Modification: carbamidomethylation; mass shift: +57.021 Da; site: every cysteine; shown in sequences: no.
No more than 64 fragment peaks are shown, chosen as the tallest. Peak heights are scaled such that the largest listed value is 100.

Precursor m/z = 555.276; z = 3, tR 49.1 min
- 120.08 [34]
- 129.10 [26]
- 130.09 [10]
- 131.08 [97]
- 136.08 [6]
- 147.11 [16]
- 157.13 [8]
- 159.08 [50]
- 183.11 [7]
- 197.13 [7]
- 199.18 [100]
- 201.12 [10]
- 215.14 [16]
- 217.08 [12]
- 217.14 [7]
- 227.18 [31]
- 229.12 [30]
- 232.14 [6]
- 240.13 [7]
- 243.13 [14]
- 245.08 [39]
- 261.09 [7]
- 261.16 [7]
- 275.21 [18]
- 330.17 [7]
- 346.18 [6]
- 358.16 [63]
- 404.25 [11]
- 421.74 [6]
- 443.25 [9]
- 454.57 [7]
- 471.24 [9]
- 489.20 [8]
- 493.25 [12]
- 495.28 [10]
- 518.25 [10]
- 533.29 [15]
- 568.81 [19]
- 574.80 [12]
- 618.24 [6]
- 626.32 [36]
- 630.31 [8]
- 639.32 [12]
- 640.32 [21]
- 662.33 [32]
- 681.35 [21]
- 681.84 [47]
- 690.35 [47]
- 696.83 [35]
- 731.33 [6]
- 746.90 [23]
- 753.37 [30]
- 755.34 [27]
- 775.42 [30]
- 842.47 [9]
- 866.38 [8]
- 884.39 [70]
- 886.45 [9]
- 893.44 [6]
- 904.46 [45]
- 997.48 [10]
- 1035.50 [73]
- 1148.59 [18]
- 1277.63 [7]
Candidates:
1) SALDEIMEIEEEKK, 99%
PTMs: none
Chemical formula: C70H118N16O28S
Matched intensity: 46%
From protein: DNA/RNA-binding protein KIN17 (KIN, O60870)
Taxon: Homo sapiens
Neutral mass: 1662.806 Da
Order taken from the database: S1-A2
Assignments:
ion	m/z
y1-H2O	129.10
y1-NH3	130.09
a2	131.08
y1	147.11
b2	159.08
y2	275.21
int. LDE	358.16
y3	404.25
int. LDEI	471.24
int. DEIM	489.20
y8(2+)	518.25
y4	533.29
y9(2+)	574.80
y10-H2O(2+)	630.31
y10(2+)	639.32
y5	662.33
y11(2+)	696.83
y12(2+)	753.37
y6	775.42
y7-H2O	886.45
y7	904.46
y8	1035.50
y9	1148.59
y10	1277.63

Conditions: Source species: Homo sapiens. The peptides result from digestion with trypsin. The technique used to fragment the peptides was HCD.